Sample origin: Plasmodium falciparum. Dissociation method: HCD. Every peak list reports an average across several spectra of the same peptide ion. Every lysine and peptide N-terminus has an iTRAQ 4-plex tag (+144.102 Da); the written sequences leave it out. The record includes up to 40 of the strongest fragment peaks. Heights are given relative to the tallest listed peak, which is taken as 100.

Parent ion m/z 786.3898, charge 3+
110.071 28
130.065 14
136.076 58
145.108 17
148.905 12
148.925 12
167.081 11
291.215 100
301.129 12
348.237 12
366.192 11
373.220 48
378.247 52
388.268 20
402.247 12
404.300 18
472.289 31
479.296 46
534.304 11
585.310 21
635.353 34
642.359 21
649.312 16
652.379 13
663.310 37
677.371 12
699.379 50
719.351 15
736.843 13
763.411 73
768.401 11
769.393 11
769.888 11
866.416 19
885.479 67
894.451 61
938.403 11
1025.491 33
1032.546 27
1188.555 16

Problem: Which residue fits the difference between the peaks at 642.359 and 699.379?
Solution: Difference 57.020, in line with glycine (G) (residue mass 57.021).

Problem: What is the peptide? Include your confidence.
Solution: LDVYQMMYHFVSGYTSK (99%)

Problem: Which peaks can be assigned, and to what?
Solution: 291.215 y1, 378.247 y2, 479.296 y3, 642.359 y4, 699.379 y5, 885.479 y7, 1032.546 y8, 585.310 y9^2+, 373.220 b2, 472.289 b3, 635.353 b4, 763.411 b5, 894.451 b6, 1025.491 b7, 1188.555 b8, 663.310 b9^2+, 736.843 b10^2+, 768.401 y6-H2O, 301.129 internal YH, 110.071 immonium H, 136.076 immonium Y, 145.108 cleaved tag, 769.393 y6-H2O isotope

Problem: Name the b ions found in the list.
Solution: b2, b3, b4, b5, b6, b7, b8, b9 and b10.